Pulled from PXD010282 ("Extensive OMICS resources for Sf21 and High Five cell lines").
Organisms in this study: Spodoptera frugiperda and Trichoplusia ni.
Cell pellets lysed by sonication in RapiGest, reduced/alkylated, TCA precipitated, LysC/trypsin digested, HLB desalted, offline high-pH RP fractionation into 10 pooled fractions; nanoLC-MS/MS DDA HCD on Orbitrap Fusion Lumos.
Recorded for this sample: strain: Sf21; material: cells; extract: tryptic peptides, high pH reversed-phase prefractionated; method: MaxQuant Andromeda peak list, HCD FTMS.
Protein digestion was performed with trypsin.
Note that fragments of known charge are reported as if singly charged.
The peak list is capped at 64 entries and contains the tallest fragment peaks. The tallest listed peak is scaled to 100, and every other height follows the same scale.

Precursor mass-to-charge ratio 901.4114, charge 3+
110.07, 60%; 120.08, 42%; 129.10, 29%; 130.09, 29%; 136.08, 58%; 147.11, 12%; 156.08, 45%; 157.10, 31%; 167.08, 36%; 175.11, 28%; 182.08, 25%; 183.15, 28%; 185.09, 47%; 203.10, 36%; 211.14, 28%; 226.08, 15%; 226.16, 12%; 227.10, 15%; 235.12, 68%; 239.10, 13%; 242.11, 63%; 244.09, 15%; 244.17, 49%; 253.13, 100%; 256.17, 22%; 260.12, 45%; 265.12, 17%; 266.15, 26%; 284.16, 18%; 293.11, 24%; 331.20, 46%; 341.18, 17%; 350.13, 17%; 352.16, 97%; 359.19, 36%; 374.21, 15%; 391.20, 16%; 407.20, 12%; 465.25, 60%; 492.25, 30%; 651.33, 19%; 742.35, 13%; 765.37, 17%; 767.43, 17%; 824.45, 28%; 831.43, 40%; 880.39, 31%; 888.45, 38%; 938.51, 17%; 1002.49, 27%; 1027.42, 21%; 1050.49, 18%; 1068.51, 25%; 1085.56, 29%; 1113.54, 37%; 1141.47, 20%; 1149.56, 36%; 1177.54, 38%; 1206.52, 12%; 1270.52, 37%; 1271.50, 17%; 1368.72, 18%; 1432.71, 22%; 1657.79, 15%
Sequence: DVHIWNDM[+15.9949]NEPSVFNGPEITM[+15.9949]PK - 0.85 or DVHLWNDM[+15.9949]NEPSVFNGPEITM[+15.9949]PK - 0.10
Mass alone cannot separate the I and L versions.
Monoisotopic mass: 2701.2152 Da; Mass error: -1.1 ppm; Bonds covered: 15 of 22
Interpreted peaks (first sequence):
110.07, 60% = immonium H; 120.08, 42% = immonium F; 129.10, 29% = y1-H2O+; 130.09, 29% = y1-NH3+; 136.08, 58% = ?; 147.11, 12% = y1+; 156.08, 45% = ?; 157.10, 31% = ?; 167.08, 36% = ?; 175.11, 28% = ?; 182.08, 25% = ?; 183.15, 28% = ?; 185.09, 47% = ?; 203.10, 36% = ?; 211.14, 28% = ?; 226.08, 15% = ?; 226.16, 12% = y2-H2O+; 227.10, 15% = ?; 235.12, 68% = ?; 239.10, 13% = ?; 242.11, 63% = ?; 244.09, 15% = ?; 244.17, 49% = y2+; 253.13, 100% = ?; 256.17, 22% = ?; 260.12, 45% = ?; 265.12, 17% = ?; 266.15, 26% = int. PSV-H2O; 284.16, 18% = int. PSV; 293.11, 24% = ?; 331.20, 46% = ?; 341.18, 17% = ?; 350.13, 17% = ?; 352.16, 97% = b3+; 359.19, 36% = ?; 374.21, 15% = ?; 391.20, 16% = y3+; 407.20, 12% = ?; 465.25, 60% = b4+; 492.25, 30% = y4+; 651.33, 19% = b5+; 742.35, 13% = ?; 765.37, 17% = b6+; 767.43, 17% = y7-CH4SO+; 824.45, 28% = y8-CH4SO+; 831.43, 40% = y7+; 880.39, 31% = b7+; 888.45, 38% = y8+; 938.51, 17% = ?; 1002.49, 27% = y9+; 1027.42, 21% = ?; 1050.49, 18% = ?; 1068.51, 25% = ?; 1085.56, 29% = y10-CH4SO+; 1113.54, 37% = ?; 1141.47, 20% = b9+; 1149.56, 36% = y10+; 1177.54, 38% = ?; 1206.52, 12% = b10-CH4SO+; 1270.52, 37% = b10+; 1271.50, 17% = ?; 1368.72, 18% = y13-CH4SO+; 1432.71, 22% = y13+; 1657.79, 15% = y15-H2O+